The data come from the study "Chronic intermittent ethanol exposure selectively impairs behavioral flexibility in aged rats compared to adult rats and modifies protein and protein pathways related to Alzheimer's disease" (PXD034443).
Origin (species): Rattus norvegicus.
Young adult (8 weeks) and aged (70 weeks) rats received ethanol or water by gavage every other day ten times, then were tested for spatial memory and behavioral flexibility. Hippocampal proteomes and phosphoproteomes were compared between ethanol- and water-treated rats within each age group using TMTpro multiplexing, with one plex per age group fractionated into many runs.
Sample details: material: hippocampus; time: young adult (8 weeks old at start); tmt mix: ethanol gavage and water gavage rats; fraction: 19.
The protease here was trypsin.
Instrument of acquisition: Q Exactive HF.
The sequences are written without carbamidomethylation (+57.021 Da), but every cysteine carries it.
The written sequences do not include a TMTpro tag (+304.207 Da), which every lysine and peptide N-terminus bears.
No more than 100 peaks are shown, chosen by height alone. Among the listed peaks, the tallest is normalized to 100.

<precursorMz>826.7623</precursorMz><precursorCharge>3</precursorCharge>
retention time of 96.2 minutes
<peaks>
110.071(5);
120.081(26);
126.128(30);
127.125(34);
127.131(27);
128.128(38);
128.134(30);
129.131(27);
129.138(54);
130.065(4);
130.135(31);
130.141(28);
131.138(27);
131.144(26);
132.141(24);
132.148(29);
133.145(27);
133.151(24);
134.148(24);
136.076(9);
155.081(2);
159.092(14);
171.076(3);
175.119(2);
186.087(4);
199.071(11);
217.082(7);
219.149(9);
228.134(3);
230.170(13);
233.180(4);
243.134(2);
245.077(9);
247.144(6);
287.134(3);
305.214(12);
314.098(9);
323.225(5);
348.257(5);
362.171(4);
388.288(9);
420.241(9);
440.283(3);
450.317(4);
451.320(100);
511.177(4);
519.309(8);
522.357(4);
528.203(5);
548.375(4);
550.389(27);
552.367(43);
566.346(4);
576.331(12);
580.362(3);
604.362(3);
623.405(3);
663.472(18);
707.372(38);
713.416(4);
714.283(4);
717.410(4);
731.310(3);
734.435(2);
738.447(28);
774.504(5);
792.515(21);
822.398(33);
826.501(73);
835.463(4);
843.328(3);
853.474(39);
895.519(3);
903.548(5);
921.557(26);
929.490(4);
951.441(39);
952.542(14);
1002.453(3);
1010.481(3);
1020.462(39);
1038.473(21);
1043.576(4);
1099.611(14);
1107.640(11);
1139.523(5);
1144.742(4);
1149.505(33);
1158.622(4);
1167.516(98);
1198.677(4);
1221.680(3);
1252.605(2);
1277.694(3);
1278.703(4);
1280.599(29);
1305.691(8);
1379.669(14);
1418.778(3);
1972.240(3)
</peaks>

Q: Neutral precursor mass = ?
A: 2477.265 Da; that is (m/z − 1.00728) times 3.

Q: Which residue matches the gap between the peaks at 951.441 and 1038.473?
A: Gap of 87.032 observed, consistent with residue mass 87.032 for serine (S).

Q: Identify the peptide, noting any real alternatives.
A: {"DVGMDESEIVFVDWTK": "99%"}

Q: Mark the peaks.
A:
F immonium	120.08
reporter	126.13
reporter	127.13
reporter	127.13
reporter	128.13
reporter	128.13
reporter	129.13
reporter	129.14
reporter	130.14
reporter	130.14
reporter	131.14
reporter	131.14
reporter	132.14
reporter	132.15
reporter	133.15
reporter	133.15
reporter	134.15
W immonium	159.09
int. ES-H2O	199.07
int. ES	217.08
int. VF-CO	219.15
int. EI	243.13
int. DE	245.08
int. VF	247.14
cleaved tag	305.21
int. FVD	362.17
b1	420.24
y1	451.32
b2	519.31
y2	552.37
b3	576.33
b4	707.37
y3	738.45
b5	822.40
y4-H2O	835.46
y4	853.47
b6	951.44
y5	952.54
a7	1010.48
b7-H2O	1020.46
b7	1038.47
y6	1099.61
a8	1139.52
b8-H2O	1149.51
b8	1167.52
y7	1198.68
a9	1252.61
b9	1280.60
b10	1379.67

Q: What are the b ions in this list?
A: b1, b2, b3, b4, b5, b6, b7, b8, b9 and b10.

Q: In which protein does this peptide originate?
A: Alpha-1-acid glycoprotein (Orm1, P02764), residues 165 to 180.